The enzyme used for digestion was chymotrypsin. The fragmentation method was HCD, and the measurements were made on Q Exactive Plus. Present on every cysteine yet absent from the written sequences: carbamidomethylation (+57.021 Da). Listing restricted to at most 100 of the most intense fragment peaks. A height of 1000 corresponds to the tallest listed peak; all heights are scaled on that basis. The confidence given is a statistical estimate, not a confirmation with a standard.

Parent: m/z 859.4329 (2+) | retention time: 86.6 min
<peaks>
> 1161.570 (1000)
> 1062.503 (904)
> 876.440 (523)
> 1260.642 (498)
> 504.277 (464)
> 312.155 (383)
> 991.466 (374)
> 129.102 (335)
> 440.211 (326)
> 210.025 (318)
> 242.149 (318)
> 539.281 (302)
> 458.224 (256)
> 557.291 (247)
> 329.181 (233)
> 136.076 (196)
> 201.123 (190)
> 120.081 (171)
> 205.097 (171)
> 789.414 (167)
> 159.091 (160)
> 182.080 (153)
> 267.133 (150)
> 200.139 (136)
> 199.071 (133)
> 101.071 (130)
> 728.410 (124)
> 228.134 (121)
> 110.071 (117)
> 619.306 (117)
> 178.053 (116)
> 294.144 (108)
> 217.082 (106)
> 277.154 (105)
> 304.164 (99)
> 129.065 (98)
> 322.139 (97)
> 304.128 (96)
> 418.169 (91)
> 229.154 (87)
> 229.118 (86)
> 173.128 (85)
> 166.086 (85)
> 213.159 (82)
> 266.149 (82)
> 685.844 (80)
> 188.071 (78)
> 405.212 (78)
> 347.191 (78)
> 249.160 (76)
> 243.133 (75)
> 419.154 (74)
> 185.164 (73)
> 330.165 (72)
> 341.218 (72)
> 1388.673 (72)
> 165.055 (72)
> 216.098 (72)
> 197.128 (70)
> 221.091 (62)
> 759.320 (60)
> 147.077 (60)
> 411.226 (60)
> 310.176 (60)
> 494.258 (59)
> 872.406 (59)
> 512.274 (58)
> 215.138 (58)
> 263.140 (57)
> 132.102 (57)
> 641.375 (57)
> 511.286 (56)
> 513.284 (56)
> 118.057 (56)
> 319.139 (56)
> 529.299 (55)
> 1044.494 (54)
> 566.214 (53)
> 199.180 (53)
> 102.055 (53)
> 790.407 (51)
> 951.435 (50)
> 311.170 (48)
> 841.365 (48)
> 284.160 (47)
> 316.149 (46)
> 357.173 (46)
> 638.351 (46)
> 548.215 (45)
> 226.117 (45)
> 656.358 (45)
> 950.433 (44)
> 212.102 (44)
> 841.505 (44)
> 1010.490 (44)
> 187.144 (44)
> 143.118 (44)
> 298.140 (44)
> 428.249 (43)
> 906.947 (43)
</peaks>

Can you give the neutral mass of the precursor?
Evaluating 2 × (m/z − 1.00728) gives 1716.851 Da.

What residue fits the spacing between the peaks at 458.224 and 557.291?
Taking the difference yields 99.067, in agreement with valine (V), residue mass 99.068.

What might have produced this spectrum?
ESLQVVADSGLDSREL
Probability: 99%

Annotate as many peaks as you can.
y(1) 132.102
y(4) 504.277
y(5) 619.306
y(7) 789.414
y(8) 876.440
y(9) 991.466
y(10) 1062.503
y(11) 1161.570
y(12) 1260.642
b(2) 217.082
b(3) 330.165
b(4) 458.224
b(5) 557.291
b(6) 656.358
y(2)-18 243.133
y(10)-18 1044.494
y(13)-18(2+) 685.844
b(2)-18 199.071
b(3)-18 312.155
b(4)-18 440.211
b(5)-18 539.281
b(6)-18 638.351
a(1) 102.055
a(5) 529.299
internal SL-28 173.128
internal QV-28 200.139
internal SL 201.123
internal QV 228.134
internal LD 229.118
internal LQ 242.149
internal LDS-18 298.140
internal SLQ-18 311.170
internal LDS 316.149
internal SLQ 329.181
internal LQV 341.218
internal SLQV 428.249
Q immonium 101.071